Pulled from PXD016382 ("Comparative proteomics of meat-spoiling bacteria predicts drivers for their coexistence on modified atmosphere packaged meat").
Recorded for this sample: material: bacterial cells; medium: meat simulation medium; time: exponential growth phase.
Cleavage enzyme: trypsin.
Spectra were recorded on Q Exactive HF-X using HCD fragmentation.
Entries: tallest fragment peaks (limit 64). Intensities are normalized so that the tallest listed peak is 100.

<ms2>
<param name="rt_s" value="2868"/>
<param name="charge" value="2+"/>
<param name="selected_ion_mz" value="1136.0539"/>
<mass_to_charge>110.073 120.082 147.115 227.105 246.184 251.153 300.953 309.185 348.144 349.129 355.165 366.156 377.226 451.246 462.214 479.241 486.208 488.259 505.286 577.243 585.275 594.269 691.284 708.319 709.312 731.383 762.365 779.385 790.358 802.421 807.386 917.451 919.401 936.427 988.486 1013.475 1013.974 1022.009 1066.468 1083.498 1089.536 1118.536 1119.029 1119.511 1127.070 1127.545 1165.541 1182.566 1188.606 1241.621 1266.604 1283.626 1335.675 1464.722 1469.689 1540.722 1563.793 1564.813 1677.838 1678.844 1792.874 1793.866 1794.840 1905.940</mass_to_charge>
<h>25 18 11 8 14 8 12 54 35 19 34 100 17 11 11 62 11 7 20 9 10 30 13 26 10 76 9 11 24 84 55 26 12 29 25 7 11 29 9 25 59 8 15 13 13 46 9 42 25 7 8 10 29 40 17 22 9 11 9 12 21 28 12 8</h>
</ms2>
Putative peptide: NNHIDNVEFVTADAPEQMVK
Conf.: secure
Also possible: none found
Precursor mass error: +13.0 ppm
Share of listed intensity explained: 87%
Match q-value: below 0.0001
Taxon: Leuconostoc gelidum
Neutral mass: 2270.093 Da
Order taken from the database: P15-E16
Peaks accounted for: 147.115 = y(1) +K; 246.184 = y(2) +V; 377.226 = y(3) +M; 505.286 = y(4) +Q; 731.383 = y(6) +PE; 802.421 = y(7) +A; 917.451 = y(8) +D; 988.486 = y(9) +A; 1089.536 = y(10) +T; 1188.606 = y(11) +V; 1335.675 = y(12) +F; 1464.722 = y(13) +E; 1563.793 = y(14) +V; 1677.838 = y(15) +N; 1792.874 = y(16) +D; 1905.940 = y(17) +I; 1022.009 = y(18)^2 +H; 366.156 = b(3) +NNH; 479.241 = b(4) +I; 594.269 = b(5) +D; 708.319 = b(6) +N; 807.386 = b(7) +V; 936.427 = b(8) +E; 1083.498 = b(9) +F; 1182.566 = b(10) +V; 1283.626 = b(11) +T; 1469.689 = b(13) +AD; 1540.722 = b(14) +A; 488.259 = y(4)-NH3; 348.144 = b(3)-H2O; 349.129 = b(3)-NH3; 462.214 = b(4)-NH3; 577.243 = b(5)-NH3; 691.284 = b(6)-NH3; 790.358 = b(7)-NH3; 919.401 = b(8)-NH3; 1066.468 = b(9)-NH3; 1165.541 = b(10)-NH3; 451.246 = a(4); 779.385 = a(7); 1127.545 = parent-NH3^2; 227.105 = internal PE; 251.153 = internal HI; 355.165 = internal PEQ; 486.208 = internal PEQM; 585.275 = internal PEQMV; 110.073 = immonium H; 120.082 = immonium F; 1678.844 = y(15) M+1; 1793.866 = y(16) M+1